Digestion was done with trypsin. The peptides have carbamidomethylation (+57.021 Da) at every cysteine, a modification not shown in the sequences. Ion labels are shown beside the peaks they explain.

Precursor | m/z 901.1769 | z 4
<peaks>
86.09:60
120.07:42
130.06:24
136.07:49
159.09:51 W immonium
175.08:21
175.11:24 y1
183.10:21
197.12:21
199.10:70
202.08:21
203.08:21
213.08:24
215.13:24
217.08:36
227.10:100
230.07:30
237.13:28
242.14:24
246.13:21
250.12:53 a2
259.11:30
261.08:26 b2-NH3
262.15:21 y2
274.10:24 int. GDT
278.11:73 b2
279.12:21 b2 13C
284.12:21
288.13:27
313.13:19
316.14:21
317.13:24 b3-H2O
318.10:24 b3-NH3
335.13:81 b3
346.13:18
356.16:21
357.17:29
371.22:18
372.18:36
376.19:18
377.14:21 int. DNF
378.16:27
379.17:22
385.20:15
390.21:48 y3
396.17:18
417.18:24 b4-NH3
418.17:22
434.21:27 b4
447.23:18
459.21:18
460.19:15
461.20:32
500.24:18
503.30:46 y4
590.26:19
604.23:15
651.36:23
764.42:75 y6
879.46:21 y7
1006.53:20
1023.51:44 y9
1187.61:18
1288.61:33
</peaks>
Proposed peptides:
- NYGVVYDVTSWTDVLPEFGGDTYGSDNFLQSR	good
Modified residues: none | Chemical formula: C162H229N39O55 | Calculated mass: 3600.6321 Da | Error: +12.9 ppm | Share of listed intensity explained: 37% | Cleavages seen: 10 of 31 | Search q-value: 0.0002